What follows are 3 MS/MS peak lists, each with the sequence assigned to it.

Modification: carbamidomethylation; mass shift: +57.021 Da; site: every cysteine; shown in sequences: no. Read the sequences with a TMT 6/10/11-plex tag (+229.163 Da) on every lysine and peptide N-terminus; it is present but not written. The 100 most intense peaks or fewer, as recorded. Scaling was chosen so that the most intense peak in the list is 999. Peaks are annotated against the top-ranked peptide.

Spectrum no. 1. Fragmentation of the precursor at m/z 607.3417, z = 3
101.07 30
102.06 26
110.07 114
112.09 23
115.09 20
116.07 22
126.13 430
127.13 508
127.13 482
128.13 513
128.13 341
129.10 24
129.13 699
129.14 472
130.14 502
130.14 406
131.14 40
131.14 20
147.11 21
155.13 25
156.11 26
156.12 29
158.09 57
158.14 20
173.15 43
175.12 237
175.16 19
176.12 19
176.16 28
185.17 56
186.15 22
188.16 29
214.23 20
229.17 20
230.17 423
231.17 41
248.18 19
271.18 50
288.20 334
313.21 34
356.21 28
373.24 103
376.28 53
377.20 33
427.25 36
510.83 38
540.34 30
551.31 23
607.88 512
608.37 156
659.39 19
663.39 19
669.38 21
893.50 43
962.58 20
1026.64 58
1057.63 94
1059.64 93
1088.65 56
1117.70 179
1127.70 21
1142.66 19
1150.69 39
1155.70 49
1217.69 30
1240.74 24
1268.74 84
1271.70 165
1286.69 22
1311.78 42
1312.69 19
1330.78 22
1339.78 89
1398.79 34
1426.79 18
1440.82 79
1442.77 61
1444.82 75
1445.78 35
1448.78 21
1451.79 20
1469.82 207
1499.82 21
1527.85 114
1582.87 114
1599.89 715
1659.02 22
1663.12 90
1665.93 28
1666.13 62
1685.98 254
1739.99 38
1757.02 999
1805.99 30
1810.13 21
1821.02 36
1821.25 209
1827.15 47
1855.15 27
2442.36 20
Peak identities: 129.13 tag reporter, 128.13 tag reporter, 127.13 tag reporter, 130.14 tag reporter, 127.13 tag reporter, 129.14 tag reporter, 126.13 tag reporter, 230.17 cleaved tag, 130.14 tag reporter, 128.13 tag reporter, 288.20 y2, 175.12 y1, 1339.78 b8-CH4SO, 1268.74 b7-CH4SO, 1026.64 b5-CH4SO, 158.09 y1-NH3, 271.18 y2-NH3, 231.17 cleaved tag isotope, 131.14 tag reporter, 427.25 b2-CH4SO, 377.20 b1, 101.07 imm Q, 540.34 b3-CH4SO, 102.06 imm E, 112.09 imm R-NH3, 669.38 b4-CH4SO, 131.14 tag reporter, 176.12 y1 isotope, 1426.79 y10-NH3
Likeliest peptide: M(ox)NLEKQNAELR
Confidence: fairly confident, 90%

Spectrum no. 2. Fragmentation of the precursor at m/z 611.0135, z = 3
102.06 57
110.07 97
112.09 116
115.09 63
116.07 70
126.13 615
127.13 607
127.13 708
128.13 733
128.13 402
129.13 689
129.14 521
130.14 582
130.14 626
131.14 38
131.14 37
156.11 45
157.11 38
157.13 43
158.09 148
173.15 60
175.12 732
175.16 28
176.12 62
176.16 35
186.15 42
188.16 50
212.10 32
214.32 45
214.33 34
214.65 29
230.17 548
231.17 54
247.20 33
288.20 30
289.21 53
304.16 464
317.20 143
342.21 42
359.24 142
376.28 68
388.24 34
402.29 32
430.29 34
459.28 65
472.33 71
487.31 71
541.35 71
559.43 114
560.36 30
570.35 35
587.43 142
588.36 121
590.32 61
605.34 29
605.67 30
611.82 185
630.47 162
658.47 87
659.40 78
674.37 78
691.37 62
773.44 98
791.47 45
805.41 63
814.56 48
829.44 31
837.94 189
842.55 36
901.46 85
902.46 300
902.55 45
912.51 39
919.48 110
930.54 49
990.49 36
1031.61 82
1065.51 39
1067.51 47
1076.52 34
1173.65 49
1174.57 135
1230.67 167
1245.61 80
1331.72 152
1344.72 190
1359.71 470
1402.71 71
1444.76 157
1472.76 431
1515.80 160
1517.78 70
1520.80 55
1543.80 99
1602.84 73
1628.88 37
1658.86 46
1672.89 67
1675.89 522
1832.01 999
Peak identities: 128.13 tag reporter, 175.12 y1, 127.13 tag reporter, 129.13 tag reporter, 130.14 tag reporter, 126.13 tag reporter, 127.13 tag reporter, 130.14 tag reporter, 230.17 cleaved tag, 129.14 tag reporter, 1359.71 b10, 128.13 tag reporter, 1230.67 b9, 630.47 a2, 1331.72 a10, 158.09 y1-NH3, 359.24 y3, 587.43 b1, 112.09 imm R-NH3, 559.43 a1, 658.47 b2, 472.33 y4, 176.12 y1 isotope, 102.06 imm E, 231.17 cleaved tag isotope, 1173.65 b8, 814.56 a4, 342.21 y3-NH3, 131.14 tag reporter, 157.11 y1-H2O, 131.14 tag reporter, 842.55 b4, 1076.52 y11, 288.20 y2, 605.67 parent-NH3 3+ isotope, 605.34 parent-NH3 3+
Likeliest peptide: KAPSGCGGGELALR
Confidence: confident, 99%

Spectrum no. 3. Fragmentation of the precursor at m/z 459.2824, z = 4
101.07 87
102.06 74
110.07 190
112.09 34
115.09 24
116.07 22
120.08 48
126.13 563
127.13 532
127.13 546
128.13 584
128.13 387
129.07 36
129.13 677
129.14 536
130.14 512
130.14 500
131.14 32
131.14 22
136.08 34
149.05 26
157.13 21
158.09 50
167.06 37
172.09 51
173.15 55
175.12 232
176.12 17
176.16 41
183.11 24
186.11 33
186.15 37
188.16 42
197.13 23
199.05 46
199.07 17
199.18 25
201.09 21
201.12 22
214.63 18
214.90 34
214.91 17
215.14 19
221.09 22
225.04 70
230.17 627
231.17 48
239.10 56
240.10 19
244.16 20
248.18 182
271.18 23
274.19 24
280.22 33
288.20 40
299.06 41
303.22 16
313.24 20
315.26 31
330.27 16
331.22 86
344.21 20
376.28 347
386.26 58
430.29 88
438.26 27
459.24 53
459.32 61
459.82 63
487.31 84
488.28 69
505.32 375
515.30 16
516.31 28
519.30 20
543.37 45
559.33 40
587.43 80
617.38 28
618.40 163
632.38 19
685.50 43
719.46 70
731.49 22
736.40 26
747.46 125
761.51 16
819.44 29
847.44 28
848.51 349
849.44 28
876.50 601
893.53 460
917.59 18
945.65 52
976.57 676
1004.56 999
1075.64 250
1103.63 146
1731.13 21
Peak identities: 1004.56 b4, 129.13 tag reporter, 976.57 a4, 230.17 cleaved tag, 876.50 b3, 128.13 tag reporter, 126.13 tag reporter, 127.13 tag reporter, 129.14 tag reporter, 127.13 tag reporter, 130.14 tag reporter, 130.14 tag reporter, 128.13 tag reporter, 505.32 y2, 848.51 a3, 376.28 y1, 1075.64 a5, 618.40 y3, 1103.63 b5, 747.46 b2, 101.07 imm Q, 487.31 y2-H2O, 587.43 b1, 102.06 imm E, 719.46 a2, 231.17 cleaved tag isotope, 131.14 tag reporter, 731.49 y4, 131.14 tag reporter, 244.16 y2-H2O 2+
Likeliest peptide: KCEQVLIEK
Confidence: confident, 99%

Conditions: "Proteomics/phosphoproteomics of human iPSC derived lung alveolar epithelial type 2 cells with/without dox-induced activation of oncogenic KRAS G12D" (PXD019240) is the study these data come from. The sample originates from Homo sapiens. The proteins were cleaved with trypsin. Measured on Q Exactive HF-X. Note that fragments of known charge are reported as if singly charged.